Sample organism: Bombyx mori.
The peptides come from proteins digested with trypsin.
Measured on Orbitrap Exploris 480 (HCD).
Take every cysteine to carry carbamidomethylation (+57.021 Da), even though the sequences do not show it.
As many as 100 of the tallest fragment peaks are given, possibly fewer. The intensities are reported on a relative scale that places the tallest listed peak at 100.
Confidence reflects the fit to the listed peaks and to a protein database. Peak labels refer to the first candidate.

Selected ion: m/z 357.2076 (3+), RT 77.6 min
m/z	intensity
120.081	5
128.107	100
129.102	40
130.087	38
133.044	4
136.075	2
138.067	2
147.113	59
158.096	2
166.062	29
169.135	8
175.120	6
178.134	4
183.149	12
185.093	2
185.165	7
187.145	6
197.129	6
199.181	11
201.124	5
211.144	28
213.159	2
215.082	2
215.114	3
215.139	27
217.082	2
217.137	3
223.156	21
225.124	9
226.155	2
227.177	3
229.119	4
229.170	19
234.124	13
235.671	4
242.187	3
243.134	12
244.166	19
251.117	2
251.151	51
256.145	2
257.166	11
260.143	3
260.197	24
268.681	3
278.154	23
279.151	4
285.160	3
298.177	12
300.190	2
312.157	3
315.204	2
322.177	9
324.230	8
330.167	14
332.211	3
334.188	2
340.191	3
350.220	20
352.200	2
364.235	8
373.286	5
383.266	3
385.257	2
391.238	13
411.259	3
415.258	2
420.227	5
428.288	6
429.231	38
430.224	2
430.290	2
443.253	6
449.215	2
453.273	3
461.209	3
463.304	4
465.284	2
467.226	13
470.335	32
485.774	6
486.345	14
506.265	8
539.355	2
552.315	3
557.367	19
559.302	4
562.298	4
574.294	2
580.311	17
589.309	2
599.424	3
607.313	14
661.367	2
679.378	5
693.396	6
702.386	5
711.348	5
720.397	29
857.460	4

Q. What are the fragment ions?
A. 147.113 [y1+]; 129.102 [y1-H2O+]; 130.087 [y1-NH3+]; 429.231 [y7++]; 720.397 [y6+]; 278.154 [y2+]; 350.220 [b3+]; 607.313 [y5+]; 330.167 [internal LTN(deam)]; 391.238 [y3+]; 467.226 [internal HLTN(deam)]; 364.235 [internal IHL]; 506.265 [y4+]; 185.165 [a2+]; 485.774 [y8++]; 443.253 [internal LTN(deam)L]; 679.378 [b6+]; 702.386 [y6-H2O+]; 420.227 [y7-H2O++]; 857.460 [y7+]; 463.304 [b4+]; 340.191 [b6++]; 461.209 [internal TN(deam)LM]; 332.211 [b3-H2O+]; 312.157 [internal LTN(deam)-H2O]; 260.143 [y2-H2O+]; 352.200 [internal HLT]; 465.284 [internal IHLT]; 213.159 [b2+]; 589.309 [y5-H2O+]; 661.367 [b6-H2O+]; 334.188 [internal HLT-H2O]

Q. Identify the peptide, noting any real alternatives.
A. VIHLTN(deam)LMK (0.99)

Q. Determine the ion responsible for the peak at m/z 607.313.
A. You are looking at y5+ at m/z 607.313, which corresponds to the last 5 residues (TNLMK), charge 1+.

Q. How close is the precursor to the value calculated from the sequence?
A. The theoretical value, m/z 357.2073, yields a relative error of +0.8 ppm.